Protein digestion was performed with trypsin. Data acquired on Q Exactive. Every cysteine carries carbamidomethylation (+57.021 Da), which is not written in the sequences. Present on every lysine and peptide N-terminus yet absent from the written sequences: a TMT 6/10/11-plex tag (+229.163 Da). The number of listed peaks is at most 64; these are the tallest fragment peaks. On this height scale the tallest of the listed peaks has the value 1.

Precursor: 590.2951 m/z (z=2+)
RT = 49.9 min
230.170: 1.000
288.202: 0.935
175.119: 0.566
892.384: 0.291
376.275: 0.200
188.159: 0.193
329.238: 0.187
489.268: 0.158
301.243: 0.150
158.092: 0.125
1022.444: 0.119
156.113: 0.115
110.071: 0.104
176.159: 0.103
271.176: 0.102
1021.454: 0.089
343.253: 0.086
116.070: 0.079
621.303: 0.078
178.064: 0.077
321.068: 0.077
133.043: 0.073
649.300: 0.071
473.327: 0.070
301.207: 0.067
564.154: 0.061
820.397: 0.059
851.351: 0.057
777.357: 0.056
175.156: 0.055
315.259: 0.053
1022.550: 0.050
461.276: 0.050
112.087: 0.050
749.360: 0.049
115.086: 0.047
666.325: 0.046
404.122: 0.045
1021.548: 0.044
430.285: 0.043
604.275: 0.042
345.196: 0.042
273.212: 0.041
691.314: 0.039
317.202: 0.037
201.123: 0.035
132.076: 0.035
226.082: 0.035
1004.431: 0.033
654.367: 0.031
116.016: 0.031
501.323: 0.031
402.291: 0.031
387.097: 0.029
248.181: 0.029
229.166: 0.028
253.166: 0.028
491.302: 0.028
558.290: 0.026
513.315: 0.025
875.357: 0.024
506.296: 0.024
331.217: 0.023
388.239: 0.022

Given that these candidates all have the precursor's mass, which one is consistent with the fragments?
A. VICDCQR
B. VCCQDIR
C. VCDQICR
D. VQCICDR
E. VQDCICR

Choose B, VCCQDIR.

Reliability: 99%
Peaks accounted for: 175.12 y(1)+ | 288.20 y(2)+ | 691.31 y(5)+ | 851.35 y(6)+ | 329.24 b(1)+ | 489.27 b(2)+ | 649.30 b(3)+ | 777.36 b(4)+ | 892.38 b(5)+ | 158.09 y(1)-NH3+ | 271.18 y(2)-NH3+ | 875.36 b(5)-NH3+ | 301.24 a(1)+ | 461.28 a(2)+ | 621.30 a(3)+ | 749.36 a(4)+ | 321.07 internal CC | 404.12 internal CQD | 564.15 internal CCQD | 112.09 immonium R-NH3 | 133.04 immonium C(cam) | 230.17 tag ion